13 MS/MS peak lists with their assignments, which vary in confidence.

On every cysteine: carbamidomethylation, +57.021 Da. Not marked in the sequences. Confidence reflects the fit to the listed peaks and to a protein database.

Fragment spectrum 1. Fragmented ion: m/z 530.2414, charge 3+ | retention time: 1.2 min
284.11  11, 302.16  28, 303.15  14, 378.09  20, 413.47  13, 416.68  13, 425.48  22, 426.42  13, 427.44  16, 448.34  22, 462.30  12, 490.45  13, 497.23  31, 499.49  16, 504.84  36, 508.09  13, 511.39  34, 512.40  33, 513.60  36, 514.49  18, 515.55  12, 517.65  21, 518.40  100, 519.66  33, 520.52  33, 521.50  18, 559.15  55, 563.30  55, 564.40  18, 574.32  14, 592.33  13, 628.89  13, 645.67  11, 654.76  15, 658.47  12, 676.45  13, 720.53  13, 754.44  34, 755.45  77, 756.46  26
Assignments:
mz,ion
563.30,y5
504.84,b9-H2O++
513.60,b9++
448.34,b8-H2O++
499.49,y9++
574.32,b5-H2O
676.45,y6
592.33,b5
462.30,y4
Proposed sequence: MMETVFSSLTDAEK (90%)

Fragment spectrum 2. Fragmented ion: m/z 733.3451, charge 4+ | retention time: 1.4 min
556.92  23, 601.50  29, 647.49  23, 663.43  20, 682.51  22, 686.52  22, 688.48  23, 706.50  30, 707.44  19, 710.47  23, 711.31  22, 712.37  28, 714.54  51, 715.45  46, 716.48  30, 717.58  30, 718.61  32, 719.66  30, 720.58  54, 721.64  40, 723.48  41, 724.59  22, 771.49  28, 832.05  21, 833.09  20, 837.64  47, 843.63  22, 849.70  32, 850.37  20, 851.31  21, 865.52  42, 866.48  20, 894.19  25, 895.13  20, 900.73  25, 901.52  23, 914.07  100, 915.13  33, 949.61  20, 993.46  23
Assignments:
mz,ion
865.52,y15++
771.49,y13++
686.52,b14-H2O++
850.37,y7
663.43,y11++
Proposed sequence: VTAIPSDFVTVASTESCPFAIM[Oxidation]ANEEK (60%); other (40%)

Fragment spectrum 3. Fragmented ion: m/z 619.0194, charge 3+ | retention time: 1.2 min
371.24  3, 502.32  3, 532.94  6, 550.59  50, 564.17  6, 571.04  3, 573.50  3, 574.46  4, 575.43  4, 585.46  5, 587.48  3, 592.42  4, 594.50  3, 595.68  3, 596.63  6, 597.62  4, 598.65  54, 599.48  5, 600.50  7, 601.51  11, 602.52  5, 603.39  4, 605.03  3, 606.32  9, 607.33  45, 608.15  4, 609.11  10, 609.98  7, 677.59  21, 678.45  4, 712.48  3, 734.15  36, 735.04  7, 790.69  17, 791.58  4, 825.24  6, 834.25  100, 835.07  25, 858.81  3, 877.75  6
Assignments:
mz,ion
834.25,y15++
598.65,y5
734.15,y13++
677.59,y12++
790.69,y14++
877.75,y16++
599.48,y5 iso1
502.32,b5
371.24,b4-H2O
Proposed sequence: TSSLINIEDANVIKPLK (99%)

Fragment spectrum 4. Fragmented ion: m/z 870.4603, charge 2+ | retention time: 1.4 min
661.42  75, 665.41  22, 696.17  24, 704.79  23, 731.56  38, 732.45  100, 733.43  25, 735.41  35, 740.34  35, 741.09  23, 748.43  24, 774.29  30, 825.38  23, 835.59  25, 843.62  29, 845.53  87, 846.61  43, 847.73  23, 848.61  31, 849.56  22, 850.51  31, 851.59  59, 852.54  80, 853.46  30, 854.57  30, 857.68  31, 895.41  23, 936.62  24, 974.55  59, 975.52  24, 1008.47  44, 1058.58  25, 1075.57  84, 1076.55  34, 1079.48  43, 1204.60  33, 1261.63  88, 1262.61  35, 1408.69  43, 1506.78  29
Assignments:
mz,ion
732.45,y7
1261.63,y12
845.53,y8
1075.57,y10
661.42,y6
974.55,y9
1008.47,b9
846.61,y8 iso1
1079.48,b10
1408.69,y13
740.34,y14++
1262.61,y12 iso1
1076.55,y10 iso1
1204.60,y11
1506.78,b14
733.43,y7 iso1
1058.58,y10-NH3
975.52,y9 iso1
748.43,b7-H2O
704.79,y13++
895.41,b8
665.41,b6
Proposed sequence: FLAFGETELANTLVSK (99%)

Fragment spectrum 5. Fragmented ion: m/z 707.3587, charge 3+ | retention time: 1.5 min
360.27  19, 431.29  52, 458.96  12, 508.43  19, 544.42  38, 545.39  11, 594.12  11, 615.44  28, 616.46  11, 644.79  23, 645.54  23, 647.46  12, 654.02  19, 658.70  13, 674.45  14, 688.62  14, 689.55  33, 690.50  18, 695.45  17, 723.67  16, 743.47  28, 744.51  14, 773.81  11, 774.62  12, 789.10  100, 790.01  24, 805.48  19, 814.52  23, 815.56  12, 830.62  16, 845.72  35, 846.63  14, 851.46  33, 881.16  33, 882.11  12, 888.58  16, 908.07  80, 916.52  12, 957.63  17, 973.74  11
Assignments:
mz,ion
789.10,b15++
431.29,y4 or b4
544.42,y5
845.72,y16++ or b16++
689.55,b13++
881.16,b17++
743.47,y7
615.44,y6
814.52,y8
805.48,b7
360.27,y3
654.02,b12++
888.58,b8-H2O
744.51,y7 iso1
658.70,y13++
815.56,y8 iso1
545.39,y5 iso1
973.74,b19++
616.46,y6 iso1
Proposed sequence: LMGEQFVTGETIAQALANAR (90%)

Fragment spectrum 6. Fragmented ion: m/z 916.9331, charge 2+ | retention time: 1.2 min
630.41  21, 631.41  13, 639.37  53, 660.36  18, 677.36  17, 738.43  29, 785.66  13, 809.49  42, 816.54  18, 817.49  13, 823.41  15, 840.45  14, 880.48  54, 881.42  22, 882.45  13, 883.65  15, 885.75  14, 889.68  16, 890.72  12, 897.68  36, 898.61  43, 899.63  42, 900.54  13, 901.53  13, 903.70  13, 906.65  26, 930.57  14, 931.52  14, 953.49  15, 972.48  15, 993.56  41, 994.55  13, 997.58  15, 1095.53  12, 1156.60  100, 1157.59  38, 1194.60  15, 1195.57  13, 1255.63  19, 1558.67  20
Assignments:
mz,ion
1156.60,y10
880.48,y8
639.37,y5
809.49,y7
993.56,y9
1157.59,y10 iso1
738.43,y6
881.42,y8 iso1
1255.63,y11
660.36,b6-NH3
677.36,b6
823.41,b7-NH3
953.49,b8
1194.60,b11
840.45,b7
1195.57,b11 iso1
994.55,y9 iso1
1095.53,b10
Proposed sequence: YDANNVYLAAVYAETR (90%)

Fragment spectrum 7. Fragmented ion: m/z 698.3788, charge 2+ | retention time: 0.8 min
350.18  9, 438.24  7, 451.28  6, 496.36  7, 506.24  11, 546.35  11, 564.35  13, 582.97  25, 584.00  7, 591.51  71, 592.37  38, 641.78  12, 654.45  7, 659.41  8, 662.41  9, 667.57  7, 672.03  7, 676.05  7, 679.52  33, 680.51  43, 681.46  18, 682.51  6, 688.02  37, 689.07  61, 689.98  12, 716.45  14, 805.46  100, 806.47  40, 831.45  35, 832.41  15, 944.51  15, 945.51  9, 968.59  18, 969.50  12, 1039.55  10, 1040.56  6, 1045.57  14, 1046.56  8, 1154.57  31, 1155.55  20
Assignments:
mz,ion
805.46,y7
591.51,b5
689.07,p-H2O++
806.47,y7 iso1
1154.57,y10
582.97,b10++
1155.55,y10 iso1
968.59,y8
1045.57,b9-H2O
969.50,y8 iso1
641.78,y11++
1039.55,y9
496.36,y4
1040.56,y9 iso1
Proposed sequence: LKDAYPVLYTGR (99%)

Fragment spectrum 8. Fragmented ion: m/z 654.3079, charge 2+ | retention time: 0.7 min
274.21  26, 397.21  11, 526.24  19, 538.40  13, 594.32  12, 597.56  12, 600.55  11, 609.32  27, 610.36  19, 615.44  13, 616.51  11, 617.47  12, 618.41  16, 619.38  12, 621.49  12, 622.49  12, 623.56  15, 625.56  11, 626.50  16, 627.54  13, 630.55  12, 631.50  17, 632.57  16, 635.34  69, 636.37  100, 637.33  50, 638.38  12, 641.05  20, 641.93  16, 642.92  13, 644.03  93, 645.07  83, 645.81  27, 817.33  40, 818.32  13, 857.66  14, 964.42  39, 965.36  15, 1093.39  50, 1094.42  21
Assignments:
mz,ion
636.37,b5-H2O
637.33,b5-H2O iso1
1093.39,y8
817.33,y6
964.42,y7
1094.42,y8 iso1
526.24,y4
965.36,y7 iso1
818.32,y6 iso1
397.21,y3
Proposed sequence: LTEFYQEYSK (99%)

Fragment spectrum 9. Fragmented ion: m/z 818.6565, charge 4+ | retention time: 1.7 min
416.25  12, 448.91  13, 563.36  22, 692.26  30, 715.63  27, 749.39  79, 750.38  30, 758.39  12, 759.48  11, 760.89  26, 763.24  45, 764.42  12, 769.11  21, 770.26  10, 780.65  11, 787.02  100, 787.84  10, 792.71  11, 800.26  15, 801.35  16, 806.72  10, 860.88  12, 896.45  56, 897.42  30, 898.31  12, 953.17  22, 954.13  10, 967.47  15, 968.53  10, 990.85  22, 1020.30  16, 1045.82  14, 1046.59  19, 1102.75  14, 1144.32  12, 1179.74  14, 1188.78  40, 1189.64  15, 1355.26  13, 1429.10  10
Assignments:
mz,ion
749.39,y6
896.45,y7
1188.78,b23++
692.26,y5
750.38,y6 iso1
897.42,y7 iso1
563.36,y4
967.47,y8
1102.75,b21++
1179.74,b23-H2O++
1045.82,b20++
448.91,y7++
1355.26,b26++
416.25,y3
1429.10,b27++
968.53,y8 iso1
Proposed sequence: VDPQTGEVVDQGTLDHLTGQLTAFGEFIQR (90%)

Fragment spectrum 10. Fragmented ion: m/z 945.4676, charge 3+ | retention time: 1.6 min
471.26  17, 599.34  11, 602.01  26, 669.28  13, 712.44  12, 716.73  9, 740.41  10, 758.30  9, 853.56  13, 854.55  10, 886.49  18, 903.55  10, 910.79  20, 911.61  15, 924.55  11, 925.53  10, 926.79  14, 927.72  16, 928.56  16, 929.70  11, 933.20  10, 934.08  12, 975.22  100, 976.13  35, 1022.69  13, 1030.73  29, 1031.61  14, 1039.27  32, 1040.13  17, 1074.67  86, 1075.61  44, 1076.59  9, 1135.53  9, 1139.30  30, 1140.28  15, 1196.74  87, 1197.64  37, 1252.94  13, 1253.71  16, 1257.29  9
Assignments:
mz,ion
975.22,y18++
1196.74,y22++
1074.67,y10 or y20++
1039.27,y19++
1139.30,y21++
886.49,b8
853.56,y15++
669.28,b6-H2O
740.41,b7-H2O
716.73,y13++ or y20+++
758.30,b7
Proposed sequence: ESLLDEAQGADCLMVKPAGAYLDVLR (45%); ESLLDEAQGADCLMVKPAGAYLDIVR (45%)
More than one peptide fits the precursor and some of the fragments.

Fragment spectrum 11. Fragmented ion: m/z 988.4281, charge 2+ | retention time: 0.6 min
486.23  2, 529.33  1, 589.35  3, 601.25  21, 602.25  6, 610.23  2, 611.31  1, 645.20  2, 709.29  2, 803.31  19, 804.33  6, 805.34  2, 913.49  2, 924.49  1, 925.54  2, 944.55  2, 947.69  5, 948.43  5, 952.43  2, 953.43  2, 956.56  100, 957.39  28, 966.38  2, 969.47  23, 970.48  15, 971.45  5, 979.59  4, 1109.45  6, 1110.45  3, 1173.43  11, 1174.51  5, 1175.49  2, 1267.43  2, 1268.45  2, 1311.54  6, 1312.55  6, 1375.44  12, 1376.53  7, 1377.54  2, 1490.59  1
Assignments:
mz,ion
601.25,b5
803.31,b7
1375.44,y12
1173.43,y10
1376.53,y12 iso1
602.25,b5 iso1
804.33,b7 iso1
1174.51,y10 iso1
948.43,b8-H2O
979.59,p-H2O++
486.23,b4
709.29,y6
1267.43,b11
966.38,b8
610.23,y5
1268.45,b11 iso1
Proposed sequence: SRIEDSDYATEVSNM[Oxidation]SR (99%)

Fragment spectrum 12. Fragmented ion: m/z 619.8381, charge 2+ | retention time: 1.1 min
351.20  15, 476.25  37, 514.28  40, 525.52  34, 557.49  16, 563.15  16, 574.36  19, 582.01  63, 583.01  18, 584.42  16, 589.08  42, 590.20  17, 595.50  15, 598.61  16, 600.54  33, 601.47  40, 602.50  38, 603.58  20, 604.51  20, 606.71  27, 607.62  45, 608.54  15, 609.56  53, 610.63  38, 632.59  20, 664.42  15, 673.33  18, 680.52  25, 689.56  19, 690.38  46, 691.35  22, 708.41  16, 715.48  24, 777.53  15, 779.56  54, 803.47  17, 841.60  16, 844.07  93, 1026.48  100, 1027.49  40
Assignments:
mz,ion
1026.48,y9
514.28,y4
1027.49,y9 iso1
708.41,b7-NH3 or y6-H2O
351.20,y3
Proposed sequence: LVADNLVYFGK (90%)

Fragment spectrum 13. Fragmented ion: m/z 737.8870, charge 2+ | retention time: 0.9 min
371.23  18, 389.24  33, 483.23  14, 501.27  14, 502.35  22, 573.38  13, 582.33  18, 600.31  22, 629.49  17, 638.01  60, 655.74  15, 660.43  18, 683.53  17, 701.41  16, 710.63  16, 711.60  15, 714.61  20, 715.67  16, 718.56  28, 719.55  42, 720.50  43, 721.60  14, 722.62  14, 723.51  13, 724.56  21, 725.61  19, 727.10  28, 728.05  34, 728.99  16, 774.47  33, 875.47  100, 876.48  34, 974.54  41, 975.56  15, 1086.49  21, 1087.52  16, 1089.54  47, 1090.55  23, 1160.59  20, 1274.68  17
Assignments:
mz,ion
875.47,y8
638.01,y12++
1089.54,y10
974.54,y9
876.48,y8 iso1
389.24,y3
774.47,y7
1090.55,y10 iso1
600.31,b6
502.35,y4
1086.49,b11
1160.59,y11
660.43,y6
582.33,b6-H2O
371.23,y3-H2O
1274.68,y12
701.41,b7
1087.52,b11 iso1
975.56,y9 iso1
483.23,b5-H2O
501.27,b5
573.38,y5
Proposed sequence: SINADVTNSAIELK (99%)

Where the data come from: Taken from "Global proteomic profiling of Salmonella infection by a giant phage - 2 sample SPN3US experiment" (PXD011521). Cells pelleted and boiled in SDS buffer; SDS-PAGE with six gel slices per lane; TCEP reduction, iodoacetamide alkylation, trypsin digestion; label-free HPLC-ESI-MS/MS on an LTQ Orbitrap Velos Pro. Digestion of the proteins employed trypsin. Acquired on LTQ Orbitrap Velos. Fragment tolerance: 0.5 m/z.